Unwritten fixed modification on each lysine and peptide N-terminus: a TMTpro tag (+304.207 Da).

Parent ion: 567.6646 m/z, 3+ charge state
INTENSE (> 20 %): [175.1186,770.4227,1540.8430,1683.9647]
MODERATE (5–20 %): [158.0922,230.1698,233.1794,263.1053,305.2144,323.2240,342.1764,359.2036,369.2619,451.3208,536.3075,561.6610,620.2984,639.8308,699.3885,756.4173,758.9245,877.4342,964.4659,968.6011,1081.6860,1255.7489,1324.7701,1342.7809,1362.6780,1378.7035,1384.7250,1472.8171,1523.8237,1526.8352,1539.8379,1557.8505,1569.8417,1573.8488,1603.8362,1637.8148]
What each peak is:
y1	175.1186
y3	359.2036
y6	620.2984
y9	877.4342
y10	964.4659
b1^2	369.2619
b4	968.6011
b5	1081.6860
b7	1255.7489
b8	1342.7809
y1-NH3	158.0922
y3-NH3	342.1764
b8-H2O	1324.7701
prec-H2O^3	561.6610
cleaved tag	305.2144
Possible peptides:
- KSGSISSSPSR | 99%
PTMs: only the fixed ones
Chemical formula: C59[13C]14H127N17[15N]4O24
Calculated monoisotopic mass: 1699.9714 Da
Bonds covered: 7 of 10
Protein match: Delta(14)-sterol reductase LBR (Lbr, Q3U9G9)
Species: Mus musculus
Precursor neutral mass: 1699.972 Da

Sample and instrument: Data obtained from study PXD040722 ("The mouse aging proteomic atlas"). The sample under study is from Mus musculus. The sample: strain: C57BL/6J; genotype: wild type; mixed in run: ages 6, 15, 24 and 30 months. Digestion enzyme: trypsin. MS used: Orbitrap Fusion Lumos.